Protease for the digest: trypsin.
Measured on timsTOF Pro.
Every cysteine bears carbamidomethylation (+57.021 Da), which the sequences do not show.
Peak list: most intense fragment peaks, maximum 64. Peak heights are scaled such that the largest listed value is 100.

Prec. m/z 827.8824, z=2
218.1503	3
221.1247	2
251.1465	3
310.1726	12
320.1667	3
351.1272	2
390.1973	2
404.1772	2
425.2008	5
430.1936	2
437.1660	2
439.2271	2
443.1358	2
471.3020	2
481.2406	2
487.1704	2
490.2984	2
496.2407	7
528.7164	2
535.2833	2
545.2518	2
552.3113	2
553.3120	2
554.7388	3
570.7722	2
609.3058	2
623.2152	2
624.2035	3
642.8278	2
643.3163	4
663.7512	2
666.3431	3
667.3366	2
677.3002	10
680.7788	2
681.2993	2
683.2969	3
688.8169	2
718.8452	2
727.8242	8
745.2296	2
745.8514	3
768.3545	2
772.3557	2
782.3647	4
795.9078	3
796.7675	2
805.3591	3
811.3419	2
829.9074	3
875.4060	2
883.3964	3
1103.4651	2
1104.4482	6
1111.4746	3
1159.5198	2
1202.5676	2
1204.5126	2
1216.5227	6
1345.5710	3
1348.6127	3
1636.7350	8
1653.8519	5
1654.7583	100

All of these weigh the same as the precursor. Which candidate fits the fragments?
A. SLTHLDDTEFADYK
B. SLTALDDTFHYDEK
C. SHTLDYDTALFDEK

It is A, SLTHLDDTEFADYK. Matching the b and y ions to the spectrum gives 15 for A, 2 for B and 2 for C.

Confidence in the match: almost certain, 99%
Fragment annotation: 1654.7583: p, 310.1726: y2, 677.3002: y11++, 727.8242: y12++, 496.2407: y4, 1216.5227: y10, 425.2008: y3, 643.3163: y5, 782.3647: b7, 1345.5710: b12, 1103.4651: y9, 1159.5198: b10, 772.3557: y6, 667.3366: b6, 439.2271: b4, 552.3113: b5